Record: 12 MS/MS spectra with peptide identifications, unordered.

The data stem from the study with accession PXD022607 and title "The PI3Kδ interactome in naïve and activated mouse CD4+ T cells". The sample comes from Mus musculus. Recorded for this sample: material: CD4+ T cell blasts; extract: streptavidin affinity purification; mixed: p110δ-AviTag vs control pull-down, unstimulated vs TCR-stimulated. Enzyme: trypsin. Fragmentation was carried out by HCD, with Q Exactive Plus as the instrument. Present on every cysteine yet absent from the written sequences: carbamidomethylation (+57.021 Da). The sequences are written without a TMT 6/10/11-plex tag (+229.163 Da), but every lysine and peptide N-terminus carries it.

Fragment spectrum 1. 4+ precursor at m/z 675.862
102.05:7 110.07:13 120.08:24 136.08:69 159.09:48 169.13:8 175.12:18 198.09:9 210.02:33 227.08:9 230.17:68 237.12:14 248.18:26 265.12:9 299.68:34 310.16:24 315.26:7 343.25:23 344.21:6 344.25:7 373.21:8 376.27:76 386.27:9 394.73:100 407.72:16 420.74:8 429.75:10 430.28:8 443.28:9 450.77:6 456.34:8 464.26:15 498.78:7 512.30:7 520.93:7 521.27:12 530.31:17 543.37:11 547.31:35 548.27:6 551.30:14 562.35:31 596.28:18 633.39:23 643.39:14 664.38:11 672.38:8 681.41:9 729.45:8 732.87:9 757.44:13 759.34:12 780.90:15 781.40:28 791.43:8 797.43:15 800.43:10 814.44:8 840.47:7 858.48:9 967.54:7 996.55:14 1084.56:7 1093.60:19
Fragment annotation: 102.05 E immonium, 136.08 Y immonium, 159.09 W immonium, 175.12 y1+, 230.17 whole tag, 344.21 b1+, 430.28 y4+, 443.28 b2+, 498.78 y9++, 512.30 b3-H2O+, 530.31 b3+, 547.31 y10++, 643.39 b4+, 672.38 y6+, 729.45 a5+, 757.44 b5+, 800.43 y7+, 840.47 b6-H2O+, 858.48 b6+, 996.55 y9+, 1093.60 y10+
Proposed sequence: NVSINTVTYEWAPPVQNQALAR - 99%
Modified residues: only the fixed ones | Bonds covered: 12 of 21 | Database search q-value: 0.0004

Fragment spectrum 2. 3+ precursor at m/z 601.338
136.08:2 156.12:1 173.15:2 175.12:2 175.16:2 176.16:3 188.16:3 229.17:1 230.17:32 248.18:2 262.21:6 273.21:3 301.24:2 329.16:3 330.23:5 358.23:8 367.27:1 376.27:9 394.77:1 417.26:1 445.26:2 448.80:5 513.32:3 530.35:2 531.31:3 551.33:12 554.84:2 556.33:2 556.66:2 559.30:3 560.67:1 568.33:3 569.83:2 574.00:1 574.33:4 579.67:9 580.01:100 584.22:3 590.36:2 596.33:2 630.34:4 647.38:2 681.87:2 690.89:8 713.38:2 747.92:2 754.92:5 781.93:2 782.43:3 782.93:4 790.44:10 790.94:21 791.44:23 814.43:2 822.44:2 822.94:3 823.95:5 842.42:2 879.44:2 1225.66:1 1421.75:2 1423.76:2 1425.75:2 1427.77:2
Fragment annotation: 136.08 Y immonium, 230.17 whole tag, 330.23 a1+, 358.23 b1+, 367.27 y2++, 376.27 y1+, 417.26 a2+, 445.26 b2+, 448.80 y3++, 513.32 y4++, 531.31 a3+, 559.30 b3+, 580.01 p-CH4SO+++, 630.34 b4+, 713.38 b5-CH4SO+, 842.42 b6-CH4SO+
Proposed sequence: QSNAM[Oxidation]EYKK - 90%
Modified residues: oxidation on M5 | Bonds covered: 8 of 8 | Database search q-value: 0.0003

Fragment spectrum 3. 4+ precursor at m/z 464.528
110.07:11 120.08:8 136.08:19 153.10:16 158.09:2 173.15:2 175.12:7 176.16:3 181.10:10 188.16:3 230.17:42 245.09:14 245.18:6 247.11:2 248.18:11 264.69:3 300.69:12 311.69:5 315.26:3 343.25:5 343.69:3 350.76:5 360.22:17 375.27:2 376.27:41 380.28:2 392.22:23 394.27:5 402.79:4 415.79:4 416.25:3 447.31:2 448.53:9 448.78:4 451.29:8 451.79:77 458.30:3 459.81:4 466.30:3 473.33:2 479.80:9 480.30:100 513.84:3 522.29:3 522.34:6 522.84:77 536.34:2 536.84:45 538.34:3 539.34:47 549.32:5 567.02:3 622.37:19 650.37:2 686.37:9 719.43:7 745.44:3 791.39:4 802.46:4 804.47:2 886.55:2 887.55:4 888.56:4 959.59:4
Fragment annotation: 136.08 Y immonium, 230.17 whole tag, 245.09 int. PM[Oxidation], 311.69 y3-CH4SO++, 315.26 a1+, 343.25 b1+, 343.69 y3++, 350.76 b2++, 360.22 y4-CH4SO++, 376.27 y1+, 392.22 y4++, 394.27 b3++, 448.53 p-CH4SO++++, 448.78 p-CH4SO++++ isotope, 451.79 b4++, 480.30 b5++, 536.84 b6++, 539.34 y2+, 622.37 y3-CH4SO+, 650.37 b8-NH3++, 686.37 y3+, 719.43 y4-CH4SO+, 959.59 b5+
Proposed sequence: LKSDGIPM[Oxidation]YK - 99%
Modified residues: oxidation on M8 | Bonds covered: 9 of 9 | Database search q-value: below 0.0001

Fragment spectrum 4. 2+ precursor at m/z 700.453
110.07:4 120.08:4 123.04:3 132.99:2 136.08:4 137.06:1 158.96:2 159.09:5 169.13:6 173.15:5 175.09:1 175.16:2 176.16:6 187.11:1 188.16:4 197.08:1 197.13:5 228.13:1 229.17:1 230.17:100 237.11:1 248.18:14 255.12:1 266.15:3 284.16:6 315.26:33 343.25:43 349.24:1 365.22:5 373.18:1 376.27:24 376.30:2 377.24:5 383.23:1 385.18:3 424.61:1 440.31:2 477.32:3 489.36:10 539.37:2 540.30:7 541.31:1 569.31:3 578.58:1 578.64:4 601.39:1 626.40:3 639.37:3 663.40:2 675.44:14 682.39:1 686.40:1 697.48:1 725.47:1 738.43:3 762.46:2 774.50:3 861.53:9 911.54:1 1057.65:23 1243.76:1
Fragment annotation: 159.09 W immonium, 169.13 int. PV-CO, 187.11 int. VS, 197.13 int. PV, 230.17 whole tag, 266.15 int. PVS-H2O, 284.16 int. PVS, 315.26 a1+, 343.25 b1+, 373.18 int. SVW, 376.27 y1+, 383.23 int. PVSV, 440.31 b2+, 489.36 y2+, 539.37 b3+, 569.31 int. PVSVW, 626.40 b4+, 675.44 y3+, 682.39 int. PVSVWI, 697.48 a5+, 725.47 b5+, 774.50 y4+, 861.53 y5+, 911.54 b6+, 1057.65 y7+
Proposed sequence: IPVSVWIK - 99%
Modified residues: only the fixed ones | Bonds covered: 7 of 7 | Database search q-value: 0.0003

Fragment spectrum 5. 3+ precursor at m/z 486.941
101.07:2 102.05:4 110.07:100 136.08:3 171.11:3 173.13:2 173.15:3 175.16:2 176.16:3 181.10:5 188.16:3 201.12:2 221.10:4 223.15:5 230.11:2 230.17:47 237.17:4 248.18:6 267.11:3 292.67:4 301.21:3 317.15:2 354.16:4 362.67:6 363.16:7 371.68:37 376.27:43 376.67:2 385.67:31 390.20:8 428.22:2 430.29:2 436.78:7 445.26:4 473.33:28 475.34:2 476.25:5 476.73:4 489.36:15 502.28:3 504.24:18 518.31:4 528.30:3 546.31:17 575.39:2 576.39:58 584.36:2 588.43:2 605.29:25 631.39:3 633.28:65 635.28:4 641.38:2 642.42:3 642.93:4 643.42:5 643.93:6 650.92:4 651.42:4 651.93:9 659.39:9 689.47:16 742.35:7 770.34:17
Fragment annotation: 102.05 E immonium, 110.07 H immonium, 173.13 int. IS-CO, 201.12 int. IS, 230.17 whole tag, 267.11 int. EH, 376.27 y1+, 376.67 b4-H2O++, 385.67 b4++, 390.20 b1+, 476.25 a2+, 476.73 b6-H2O++, 489.36 y2+, 504.24 b2+, 576.39 y3+, 605.29 a3+, 633.28 b3+, 689.47 y4+, 742.35 a4+, 770.34 b4+
Proposed sequence: CNEHISLK - 99%
Modified residues: only the fixed ones | Bonds covered: 7 of 7 | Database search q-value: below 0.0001

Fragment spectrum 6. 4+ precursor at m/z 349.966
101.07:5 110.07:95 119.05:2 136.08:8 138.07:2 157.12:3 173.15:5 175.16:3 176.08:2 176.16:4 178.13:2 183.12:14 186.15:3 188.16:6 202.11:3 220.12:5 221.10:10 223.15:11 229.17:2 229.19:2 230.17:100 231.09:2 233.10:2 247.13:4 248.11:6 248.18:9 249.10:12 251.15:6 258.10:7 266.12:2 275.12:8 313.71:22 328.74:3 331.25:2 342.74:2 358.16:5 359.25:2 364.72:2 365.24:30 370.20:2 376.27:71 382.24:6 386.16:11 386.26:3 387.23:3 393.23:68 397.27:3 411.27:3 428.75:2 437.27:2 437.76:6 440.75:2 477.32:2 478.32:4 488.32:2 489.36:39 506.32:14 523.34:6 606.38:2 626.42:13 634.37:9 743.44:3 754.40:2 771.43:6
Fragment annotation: 101.07 Q immonium, 110.07 H immonium, 136.08 Y immonium, 223.15 int. HI-CO, 230.17 whole tag, 247.13 int. HH-CO, 251.15 int. HI, 266.12 int. QH, 275.12 int. HH, 313.71 y3++, 359.25 y1-NH3+, 365.24 a1+, 376.27 y1+, 382.24 y4++, 393.23 b1+, 437.76 y5-NH3++, 478.32 a2+, 489.36 y2+, 506.32 b2+, 606.38 a3+, 626.42 y3+, 634.37 b3+, 743.44 a4+, 754.40 b4-NH3+, 771.43 b4+
Proposed sequence: YLQHHIK - 99%
Modified residues: only the fixed ones | Bonds covered: 6 of 6 | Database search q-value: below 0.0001

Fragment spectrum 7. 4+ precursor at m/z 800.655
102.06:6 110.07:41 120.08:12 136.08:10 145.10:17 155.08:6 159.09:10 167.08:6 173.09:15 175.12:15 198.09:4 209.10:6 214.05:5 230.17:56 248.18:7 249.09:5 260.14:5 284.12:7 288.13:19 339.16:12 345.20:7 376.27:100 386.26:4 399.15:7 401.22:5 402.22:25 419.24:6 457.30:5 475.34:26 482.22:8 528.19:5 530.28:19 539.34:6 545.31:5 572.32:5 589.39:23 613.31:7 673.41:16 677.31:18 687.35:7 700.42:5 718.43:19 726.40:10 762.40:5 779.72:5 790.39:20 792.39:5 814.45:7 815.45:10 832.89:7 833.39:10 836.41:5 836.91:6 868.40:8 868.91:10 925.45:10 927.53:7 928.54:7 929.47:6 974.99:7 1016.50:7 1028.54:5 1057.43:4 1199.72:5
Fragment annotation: 102.06 E immonium, 110.07 H immonium, 145.10 int. TA-CO, 155.08 int. PG, 173.09 int. TA, 209.10 int. HA, 230.17 whole tag, 249.09 int. TM[Oxidation], 284.12 int. PGE, 345.20 b1+, 376.27 y1+, 399.15 int. PGED, 402.22 b2+, 419.24 int. PLHA, 475.34 y2+, 528.19 int. PGEDE, 530.28 b3+, 589.39 y3+, 613.31 b4-CH4SO+, 677.31 b4+, 700.42 y4-H2O+, 718.43 y4+, 726.40 b5-CH4SO+, 762.40 a5+, 790.39 b5+, 832.89 b13++, 833.39 b13++ isotope, 868.40 b14++, 868.91 b14++ isotope, 1016.50 b17-NH3++
Proposed sequence: DGQM[Oxidation]LPGEDEPLHALVTANTM[Oxidation]ENVK - 90%
Modified residues: oxidation on M4 and oxidation on M21 | Bonds covered: 11 of 24 | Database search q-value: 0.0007

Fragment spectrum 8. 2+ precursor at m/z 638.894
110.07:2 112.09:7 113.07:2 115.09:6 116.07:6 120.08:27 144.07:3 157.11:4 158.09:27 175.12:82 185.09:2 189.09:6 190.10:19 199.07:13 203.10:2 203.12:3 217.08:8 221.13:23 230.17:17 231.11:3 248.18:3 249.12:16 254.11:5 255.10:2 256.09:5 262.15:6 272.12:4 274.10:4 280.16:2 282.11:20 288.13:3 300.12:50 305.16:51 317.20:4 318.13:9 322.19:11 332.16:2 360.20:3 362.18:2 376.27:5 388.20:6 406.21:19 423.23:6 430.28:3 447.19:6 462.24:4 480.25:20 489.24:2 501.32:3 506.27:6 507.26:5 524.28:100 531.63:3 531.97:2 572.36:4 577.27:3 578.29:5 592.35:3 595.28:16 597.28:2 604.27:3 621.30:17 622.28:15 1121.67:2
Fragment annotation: 230.17 whole tag, 317.20 b1+, 376.27 y1+, 430.28 b2+, 501.32 b3+, 572.36 b4+, 592.35 y3+
Proposed sequence: SLAALSEK - 90%
Modified residues: only the fixed ones | Bonds covered: 6 of 7 | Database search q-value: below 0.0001

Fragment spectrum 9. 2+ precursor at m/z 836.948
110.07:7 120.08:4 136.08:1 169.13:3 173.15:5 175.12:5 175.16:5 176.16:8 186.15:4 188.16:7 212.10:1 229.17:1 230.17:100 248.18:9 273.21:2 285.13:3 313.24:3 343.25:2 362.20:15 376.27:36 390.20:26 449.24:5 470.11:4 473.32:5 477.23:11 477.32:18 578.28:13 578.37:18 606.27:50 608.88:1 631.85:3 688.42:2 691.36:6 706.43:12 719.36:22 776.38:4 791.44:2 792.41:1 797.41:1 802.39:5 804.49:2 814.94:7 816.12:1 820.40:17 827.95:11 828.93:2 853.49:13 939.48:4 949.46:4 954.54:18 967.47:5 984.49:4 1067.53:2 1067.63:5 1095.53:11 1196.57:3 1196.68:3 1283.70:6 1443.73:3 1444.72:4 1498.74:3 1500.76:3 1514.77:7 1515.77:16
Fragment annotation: 120.08 F immonium, 230.17 whole tag, 362.20 a1+, 376.27 y1+, 390.20 b1+, 449.24 a2+, 477.23 b2+, 477.32 y2+, 578.28 a3+, 578.37 y3+, 606.27 b3+, 688.42 y4-H2O+, 691.36 a4+, 706.43 y4+, 719.36 b4+, 792.41 a5+, 802.39 b5-H2O+, 820.40 b5+, 827.95 p-H2O++, 853.49 y5+, 939.48 a6+, 949.46 b6-H2O+, 954.54 y6+, 967.47 b6+, 1067.53 a7+, 1067.63 y7+, 1095.53 b7+, 1196.57 b8+, 1196.68 y8+, 1283.70 y9+
Proposed sequence: CSEITFQTTK - 99%
Modified residues: only the fixed ones | Bonds covered: 9 of 9 | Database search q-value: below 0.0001

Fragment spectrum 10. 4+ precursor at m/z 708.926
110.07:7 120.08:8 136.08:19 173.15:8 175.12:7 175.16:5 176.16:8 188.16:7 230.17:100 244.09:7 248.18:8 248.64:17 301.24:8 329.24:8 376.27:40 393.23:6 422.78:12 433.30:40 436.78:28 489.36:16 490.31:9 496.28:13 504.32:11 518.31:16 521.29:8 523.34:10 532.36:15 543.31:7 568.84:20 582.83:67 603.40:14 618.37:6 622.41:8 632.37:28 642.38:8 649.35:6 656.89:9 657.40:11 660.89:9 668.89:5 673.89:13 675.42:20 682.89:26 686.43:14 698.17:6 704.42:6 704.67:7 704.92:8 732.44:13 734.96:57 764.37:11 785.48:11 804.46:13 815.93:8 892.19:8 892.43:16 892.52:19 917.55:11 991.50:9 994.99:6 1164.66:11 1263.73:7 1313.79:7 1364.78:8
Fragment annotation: 136.08 Y immonium, 230.17 whole tag, 301.24 a1+, 329.24 b1+, 376.27 y1+, 436.78 b4++, 489.36 y2+, 490.31 y9+++, 518.31 b5++, 582.83 b6++, 632.37 b7++, 673.89 b8-H2O++, 675.42 y4+, 682.89 b8++, 686.43 y8++, 704.42 p-H2O++++, 704.67 p-NH3++++, 704.92 p-NH3++++ isotope, 734.96 y9++, 785.48 y10++, 804.46 y5+, 917.55 y6+, 1164.66 b6+, 1263.73 b7+, 1364.78 b8+
Proposed sequence: VKGEYEVTPPKLEGELK - 99%
Modified residues: only the fixed ones | Bonds covered: 12 of 16 | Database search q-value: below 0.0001

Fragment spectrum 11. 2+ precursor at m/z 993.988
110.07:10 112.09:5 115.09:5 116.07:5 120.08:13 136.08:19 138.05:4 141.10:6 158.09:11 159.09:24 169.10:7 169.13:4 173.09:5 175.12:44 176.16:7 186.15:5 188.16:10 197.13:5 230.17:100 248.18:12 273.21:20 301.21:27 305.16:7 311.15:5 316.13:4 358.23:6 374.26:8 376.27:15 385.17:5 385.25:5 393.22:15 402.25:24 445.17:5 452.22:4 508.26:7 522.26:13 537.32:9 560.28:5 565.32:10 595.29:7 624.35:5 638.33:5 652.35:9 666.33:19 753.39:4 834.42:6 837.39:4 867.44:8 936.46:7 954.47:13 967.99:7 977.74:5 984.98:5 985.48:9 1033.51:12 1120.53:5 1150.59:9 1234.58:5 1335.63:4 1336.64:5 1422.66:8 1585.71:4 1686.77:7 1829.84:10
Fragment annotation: 112.09 R-NH3 immonium, 120.08 F immonium, 136.08 Y immonium, 158.09 y1-NH3+, 159.09 W immonium, 169.13 int. PV-CO, 175.12 y1+, 197.13 int. PV, 230.17 whole tag, 273.21 a1+, 301.21 b1+, 305.16 y2-NH3+, 316.13 int. WE, 374.26 a2+, 393.22 y3+, 402.25 b2+, 445.17 int. WEE, 522.26 y4+, 537.32 a3+, 565.32 b3+, 624.35 a4+, 652.35 b4+, 753.39 b5+, 837.39 y6+, 867.44 b6+, 936.46 y7+, 954.47 b7+, 984.98 p-H2O++, 985.48 p-NH3++, 1033.51 y8+, 1120.53 y9+, 1150.59 b9+, 1234.58 y10+, 1335.63 y11+, 1336.64 y11+ isotope, 1422.66 y12+, 1585.71 y13+, 1686.77 y14+
Proposed sequence: ATYSTNSPVWEEAFR - 99%
Modified residues: only the fixed ones | Bonds covered: 12 of 14 | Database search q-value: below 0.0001

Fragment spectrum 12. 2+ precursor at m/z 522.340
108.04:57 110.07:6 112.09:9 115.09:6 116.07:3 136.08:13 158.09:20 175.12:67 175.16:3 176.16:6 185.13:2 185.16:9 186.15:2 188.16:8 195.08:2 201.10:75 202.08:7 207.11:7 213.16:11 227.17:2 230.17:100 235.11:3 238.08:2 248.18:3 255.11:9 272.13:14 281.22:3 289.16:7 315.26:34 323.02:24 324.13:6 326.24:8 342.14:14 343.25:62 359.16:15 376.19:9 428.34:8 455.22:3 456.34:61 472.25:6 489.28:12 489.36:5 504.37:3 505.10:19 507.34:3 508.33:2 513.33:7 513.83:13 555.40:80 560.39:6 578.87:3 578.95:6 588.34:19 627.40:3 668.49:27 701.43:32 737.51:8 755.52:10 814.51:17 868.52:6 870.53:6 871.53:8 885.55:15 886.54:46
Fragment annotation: 112.09 R-NH3 immonium, 158.09 y1-NH3+, 175.12 y1+, 185.16 int. IV-CO, 202.08 int. SN, 213.16 int. IV, 230.17 whole tag, 272.13 y2-NH3+, 289.16 y2+, 315.26 a1+, 326.24 int. IVI, 343.25 b1+, 359.16 y3-NH3+, 376.19 y3+, 428.34 a2+, 456.34 b2+, 472.25 y4-NH3+, 489.28 y4+, 513.33 p-H2O++, 513.83 p-NH3++, 555.40 b3+, 588.34 y5+, 668.49 b4+, 701.43 y6+, 737.51 b5-H2O+, 755.52 b5+
Proposed sequence: LIVISNR - 99%
Modified residues: only the fixed ones | Bonds covered: 6 of 6 | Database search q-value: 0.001